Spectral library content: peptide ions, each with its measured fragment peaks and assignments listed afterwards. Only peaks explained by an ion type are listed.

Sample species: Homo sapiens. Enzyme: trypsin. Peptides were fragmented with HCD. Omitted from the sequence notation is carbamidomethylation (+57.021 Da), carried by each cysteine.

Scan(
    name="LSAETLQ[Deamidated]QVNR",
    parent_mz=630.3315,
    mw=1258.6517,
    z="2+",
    masses=[645.328,859.464,1059.544,988.509,758.417,158.092,173.128,175.119,1146.568,516.290,254.149,201.124,183.112,197.127,187.144,228.134,215.139],
    heights=[100,99,80,54,53,53,44,42,39,34,31,30,30,21,12,10,8],
    assignment=["y5","y7","y9","y8","y6","y1-NH3","a2","y1","y10","y4","b3-H2O","b2","b2-H2O","internal TL-H2O","internal TL-CO","internal QV","internal TL"]
)
Match confidence: fairly high, 95%

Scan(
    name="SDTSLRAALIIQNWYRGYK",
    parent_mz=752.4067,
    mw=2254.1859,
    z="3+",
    masses=[1028.577,915.492,986.484,1114.543,685.052,686.365,1141.659,872.447,1097.523,802.406,1227.635,614.317,746.730,969.457,458.251,1000.585,1055.056,129.103,159.092,147.113,549.265,514.794,130.087,558.276,557.777,136.076,523.300,242.151,203.067,401.706,973.531,493.747,199.181,1269.738,367.200,227.176,436.726,660.333,1210.605,1383.771,945.006],
    heights=[100,98,60,48,32,31,28,27,25,22,19,18,17,17,16,14,13,12,11,11,10,10,10,9,8,8,8,7,7,7,6,6,6,6,6,6,5,5,5,5,5],
    assignment=["b10","b9","y7","y8","y17^3+","y5","b11","y6","y8-NH3","b8","y9","y9^2+","precursor-NH3^3+","y7-NH3","b9^2+","a10","b18^2+","y1-H2O","immonium W","y1","y8-NH3^2+","b10^2+","y1-NH3","y8^2+ 13C","y8^2+","immonium Y","y4","internal IQ","b2","b8^2+","b17^2+","y7^2+","internal LI-CO","b12","y3","internal LI","y6^2+","b6","y9-NH3","b13","b16^2+"]
)
Match confidence: high, 99%

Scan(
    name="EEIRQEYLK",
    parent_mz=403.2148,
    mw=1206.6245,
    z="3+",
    masses=[418.734,410.222,147.113,130.086,129.102,475.277,136.076,510.267,527.294,241.082,260.197,414.209,577.273,423.261,466.763,638.325,231.097,767.364,285.166,112.087,680.361,409.729,534.293,656.330,539.798,552.305,270.190,354.165],
    heights=[100,76,62,49,47,46,43,32,29,27,25,22,21,20,19,16,10,9,7,7,7,7,6,6,5,5,5,5],
    assignment=["y6^2+","y6-NH3^2+","y1","y1-NH3","y1-H2O","y7^2+","immonium Y","b4-H2O","internal EIRQ","b2-H2O","y2","internal RQE","internal RQEY","y3","y7-NH3^2+","b5-H2O","a2","b6-H2O","internal RQ","immonium R-NH3","y5","y6-H2O^2+","y4-H2O","b5","y8^2+","y4","internal IR","b3-H2O"]
)
Match confidence: high, 99%

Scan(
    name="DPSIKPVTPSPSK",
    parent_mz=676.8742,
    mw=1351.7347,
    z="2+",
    masses=[619.360,812.451,331.197,282.109,940.547,610.355,129.102,300.120,515.281,395.193,185.092,570.836,668.371,1140.679,280.167,298.178,667.870,426.272,1053.646,147.113,616.336,838.472,470.778,242.187,385.211,213.088,234.145,497.275,413.202,195.077,313.190,130.087,201.124],
    heights=[100,58,21,19,18,16,15,14,12,11,9,8,7,7,7,7,6,6,6,6,5,5,5,3,2,2,2,2,2,1,1,1,1],
    assignment=["y12^2+","y8","y3","b3-H2O","y9","y12-H2O^2+","y1-H2O","b3","y5","b4-H2O","a2","y11^2+","precursor-NH3^2+","y11","internal PSI-H2O","internal PSI","precursor-H2O^2+","internal PSIK","y10","y1","y6","b8","y9^2+","internal IK","a4","b2","y2","y5-H2O","b4","b2-H2O","y3-H2O","y1-NH3","internal SI"]
)
Match confidence: high, 99%